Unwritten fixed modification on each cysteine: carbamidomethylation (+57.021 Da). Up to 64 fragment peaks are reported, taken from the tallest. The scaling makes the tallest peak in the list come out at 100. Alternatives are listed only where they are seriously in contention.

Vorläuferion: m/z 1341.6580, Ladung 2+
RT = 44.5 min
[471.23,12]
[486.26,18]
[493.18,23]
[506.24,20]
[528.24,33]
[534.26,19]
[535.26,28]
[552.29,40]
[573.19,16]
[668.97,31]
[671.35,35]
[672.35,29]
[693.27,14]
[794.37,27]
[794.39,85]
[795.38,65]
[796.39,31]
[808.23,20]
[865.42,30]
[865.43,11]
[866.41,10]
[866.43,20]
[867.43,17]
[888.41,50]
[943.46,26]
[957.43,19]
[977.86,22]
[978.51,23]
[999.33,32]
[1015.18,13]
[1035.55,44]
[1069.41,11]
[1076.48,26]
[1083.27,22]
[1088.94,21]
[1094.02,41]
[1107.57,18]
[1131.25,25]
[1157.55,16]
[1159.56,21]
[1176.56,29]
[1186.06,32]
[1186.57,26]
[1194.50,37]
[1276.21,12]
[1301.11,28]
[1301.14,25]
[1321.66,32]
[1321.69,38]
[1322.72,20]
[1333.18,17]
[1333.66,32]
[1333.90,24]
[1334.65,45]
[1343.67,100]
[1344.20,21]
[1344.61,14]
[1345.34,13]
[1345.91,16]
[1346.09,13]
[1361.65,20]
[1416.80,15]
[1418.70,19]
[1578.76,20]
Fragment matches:
a5+	471.23
y5+	534.26
b6-H2O+	552.29
b7+	671.35
y7+	794.39
y8+	865.42
b9+	888.41
b10-H2O+	957.43
y19++	977.86
y9+	978.51
y10+	1035.55
b12-H2O+	1157.55
y14+	1321.69
y14+ isotope	1322.72
b13-H2O+	1343.67
b13+	1361.65
b14+	1418.70
Candidate: TVIANATGCSSIWGGTAGLAPYTTNAK
Probability correct: 90%
Not ruled out: none found
PTMs: only the fixed ones
Chemical formula: C116H184N32O39S
Theoretical neutral mass: 2681.3119 Da
Cleavages seen: 10 of 26
From protein: Pyruvate dehydrogenase [NADP(+)], mitochondrial (PNO, Q94IN5)
Position in protein: 896-922
Neutral mass: 2681.301 Da
Order not shown by the fragments: T1-T7, S10-W13, G15-A17, P21-Y22, T23-K27

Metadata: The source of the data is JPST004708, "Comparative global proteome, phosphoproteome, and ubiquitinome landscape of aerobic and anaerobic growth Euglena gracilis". The specimen is from Euglena gracilis. Recorded for this sample: strain: NIES-48; material: cells; treatment: anaerobic (sealed, dark, no shaking, 2 days); medium: nitrogen-free modified Cramer-Myers medium pH 3.5; extract: K-epsilon-GG ubiquitin remnant peptide enrichment; method: timsTOF HT, 60 min gradient, DDA. enzyme=trypsin. Expect fragment mass errors of up to 0.5 m/z.